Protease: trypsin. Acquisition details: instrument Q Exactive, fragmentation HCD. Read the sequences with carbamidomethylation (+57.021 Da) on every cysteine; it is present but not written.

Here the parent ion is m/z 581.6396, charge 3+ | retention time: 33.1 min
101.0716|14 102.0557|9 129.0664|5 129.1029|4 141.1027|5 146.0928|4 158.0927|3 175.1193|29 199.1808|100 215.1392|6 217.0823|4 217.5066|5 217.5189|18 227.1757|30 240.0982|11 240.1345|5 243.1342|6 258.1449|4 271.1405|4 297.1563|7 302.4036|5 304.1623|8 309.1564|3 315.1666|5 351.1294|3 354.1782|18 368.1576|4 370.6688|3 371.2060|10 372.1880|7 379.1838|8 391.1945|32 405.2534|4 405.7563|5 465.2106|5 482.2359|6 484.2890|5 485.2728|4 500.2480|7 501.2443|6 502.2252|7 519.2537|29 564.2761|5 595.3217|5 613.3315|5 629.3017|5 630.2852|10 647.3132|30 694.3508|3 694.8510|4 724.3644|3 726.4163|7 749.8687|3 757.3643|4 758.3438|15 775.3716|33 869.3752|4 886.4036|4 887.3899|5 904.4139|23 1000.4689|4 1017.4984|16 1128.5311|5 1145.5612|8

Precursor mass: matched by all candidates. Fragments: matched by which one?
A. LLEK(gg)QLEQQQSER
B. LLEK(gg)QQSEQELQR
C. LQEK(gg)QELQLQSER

It is A, LLEK(gg)QLEQQQSER. Tally of matched b and y ions: 12 for A, 6 for B and 5 for C.

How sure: 99%
Peak labels:
a2: 199.1808
y6: 775.3716
y3: 391.1945
y5: 647.3132
b2: 227.1757
y1: 175.1193
y4: 519.2537
y7: 904.4139
internal-EK(gg)-H2O: 354.1782
y8: 1017.4984
y6-NH3: 758.3438
Imm-Q: 101.0716
internal-K(gg)Q: 371.2060
y5-NH3: 630.2852
Imm-E: 102.0557
y2: 304.1623
y9: 1145.5612
y6-H2O++: 379.1838
b5: 726.4163
y4-NH3: 502.2252
internal-EK(gg): 372.1880
y8-H2O++: 500.2480
internal-LE: 243.1342
y4-H2O: 501.2443
internal-LE-CO: 215.1392
internal-LEK(gg)Q: 613.3315
internal-K(gg)QL: 484.2890
y9-H2O++: 564.2761
y9-NH3: 1128.5311
y7-NH3: 887.3899
y5-H2O: 629.3017
y8-NH3: 1000.4689
internal-LEK(gg): 485.2728
y7-H2O: 886.4036
internal-SE: 217.0823
y6-H2O: 757.3643
y10++ iso1: 694.8510
y11-H2O++: 749.8687
y10++: 694.3508
y1-NH3: 158.0927